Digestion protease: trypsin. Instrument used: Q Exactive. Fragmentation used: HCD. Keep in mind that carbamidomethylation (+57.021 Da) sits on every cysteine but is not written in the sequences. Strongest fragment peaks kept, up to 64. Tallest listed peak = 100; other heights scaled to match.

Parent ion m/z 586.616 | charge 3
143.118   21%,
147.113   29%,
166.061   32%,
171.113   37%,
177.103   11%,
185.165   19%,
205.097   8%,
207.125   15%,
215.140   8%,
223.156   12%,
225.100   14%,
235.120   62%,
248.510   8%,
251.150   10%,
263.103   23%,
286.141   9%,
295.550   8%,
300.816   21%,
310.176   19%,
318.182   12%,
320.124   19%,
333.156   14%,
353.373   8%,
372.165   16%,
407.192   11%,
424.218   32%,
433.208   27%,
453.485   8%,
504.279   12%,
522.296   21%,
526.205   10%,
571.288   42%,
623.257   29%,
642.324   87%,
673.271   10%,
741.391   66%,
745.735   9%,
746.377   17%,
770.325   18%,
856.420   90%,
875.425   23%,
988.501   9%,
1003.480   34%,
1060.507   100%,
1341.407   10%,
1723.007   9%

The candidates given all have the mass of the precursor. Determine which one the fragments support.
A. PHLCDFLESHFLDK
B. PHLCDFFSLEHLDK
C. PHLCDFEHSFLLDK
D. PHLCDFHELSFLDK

Answer: A
Per candidate, the matched b and y ions number 8 for A, 5 for B, 5 for C and 6 for D.

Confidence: 0.99
Fragment annotation: y1 = 147.113 | a2 = 207.125 | b2 = 235.120 | internal-SHF = 372.165 | b7-H2O++ = 433.208 | y4-H2O = 504.279 | y4 = 522.296 | internal-HLCD = 526.205 | b5 = 623.257 | y5-NH3 = 642.324 | y6 = 746.377 | b6 = 770.325 | y7 = 875.425 | y8 = 988.501